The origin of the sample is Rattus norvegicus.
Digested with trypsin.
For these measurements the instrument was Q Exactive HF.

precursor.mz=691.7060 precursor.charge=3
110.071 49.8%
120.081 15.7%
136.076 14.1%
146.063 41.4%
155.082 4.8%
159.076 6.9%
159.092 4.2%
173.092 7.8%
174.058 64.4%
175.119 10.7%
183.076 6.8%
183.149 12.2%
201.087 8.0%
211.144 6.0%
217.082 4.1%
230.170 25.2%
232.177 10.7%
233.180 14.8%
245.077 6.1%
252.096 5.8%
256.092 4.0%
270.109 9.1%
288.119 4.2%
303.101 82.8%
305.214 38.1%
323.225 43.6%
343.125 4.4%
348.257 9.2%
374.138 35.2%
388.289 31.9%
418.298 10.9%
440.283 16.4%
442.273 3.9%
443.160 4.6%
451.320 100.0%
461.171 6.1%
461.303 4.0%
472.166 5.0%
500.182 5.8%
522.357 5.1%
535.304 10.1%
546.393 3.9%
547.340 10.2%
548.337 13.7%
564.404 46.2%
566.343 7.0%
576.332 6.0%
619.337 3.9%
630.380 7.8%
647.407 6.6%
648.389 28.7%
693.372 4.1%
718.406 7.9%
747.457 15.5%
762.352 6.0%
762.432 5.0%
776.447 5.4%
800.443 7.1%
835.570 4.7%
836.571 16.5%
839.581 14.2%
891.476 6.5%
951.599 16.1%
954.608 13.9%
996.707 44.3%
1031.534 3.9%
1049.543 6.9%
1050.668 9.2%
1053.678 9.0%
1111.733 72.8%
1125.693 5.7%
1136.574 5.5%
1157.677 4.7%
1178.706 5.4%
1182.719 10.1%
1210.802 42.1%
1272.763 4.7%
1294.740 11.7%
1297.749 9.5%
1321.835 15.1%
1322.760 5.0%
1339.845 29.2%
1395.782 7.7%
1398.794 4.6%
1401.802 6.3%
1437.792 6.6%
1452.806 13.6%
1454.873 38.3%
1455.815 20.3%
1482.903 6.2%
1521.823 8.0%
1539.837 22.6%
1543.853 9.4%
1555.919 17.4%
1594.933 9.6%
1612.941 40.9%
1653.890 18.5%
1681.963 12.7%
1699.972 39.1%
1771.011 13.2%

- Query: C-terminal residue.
  Residue: lysine (K).

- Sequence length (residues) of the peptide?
  13 residues long.

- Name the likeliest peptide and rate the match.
  (+42.01)-MEASGTDEVDK(+304.21)LK(+304.21) - confident, 99%

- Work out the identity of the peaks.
  y1 451.32
b2 303.10
y4 1111.73
b1 174.06
y2 564.40
y3 996.71
y5 1210.80
a1 146.06
y9 1612.94
y10 1699.97
y7 1454.87
tag ion 305.21
b3 374.14
y6 1339.85
y8 1555.92
y6-H2O 1321.84
internal DK(+304.21) 548.34
y11 1771.01
y10-H2O 1681.96
y9-H2O 1594.93
internal EAS-H2O 270.11
internal EA 201.09
internal EA-CO 173.09
internal AS 159.08
internal EA-H2O 183.08
internal VDK(+304.21) 647.41
internal DE 245.08
b4 461.17
b5-H2O 500.18
internal EVDK(+304.21) 776.45
b4-H2O 443.16
internal EAS 288.12
internal TD 217.08
y2-H2O 546.39

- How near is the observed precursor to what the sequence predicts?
  The m/z calculates to 691.7058, so the error is +0.2 ppm.

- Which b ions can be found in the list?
  b1, b2, b3 and b4.